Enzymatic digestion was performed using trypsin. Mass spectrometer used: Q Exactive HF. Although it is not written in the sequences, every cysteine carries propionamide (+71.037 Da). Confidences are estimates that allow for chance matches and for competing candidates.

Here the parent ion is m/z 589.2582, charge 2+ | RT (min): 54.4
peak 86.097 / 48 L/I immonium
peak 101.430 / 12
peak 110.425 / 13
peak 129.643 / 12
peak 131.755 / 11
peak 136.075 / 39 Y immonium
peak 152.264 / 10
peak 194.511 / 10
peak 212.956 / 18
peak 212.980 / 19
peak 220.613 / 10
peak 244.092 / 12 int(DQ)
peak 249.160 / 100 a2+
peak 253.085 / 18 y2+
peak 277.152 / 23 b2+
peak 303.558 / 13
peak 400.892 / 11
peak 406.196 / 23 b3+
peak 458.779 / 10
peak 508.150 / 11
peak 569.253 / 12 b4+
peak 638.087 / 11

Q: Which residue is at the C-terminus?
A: S (serine).

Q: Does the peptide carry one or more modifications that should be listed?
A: Yes, the peptide has oxidation on M8.

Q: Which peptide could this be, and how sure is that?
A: YIEYLDQM[+15.9949]S
Certainty: near certain

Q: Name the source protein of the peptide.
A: Regakine-1 (P82943), residues 83 to 91; the same sequence is also encoded elsewhere (other genes: 2).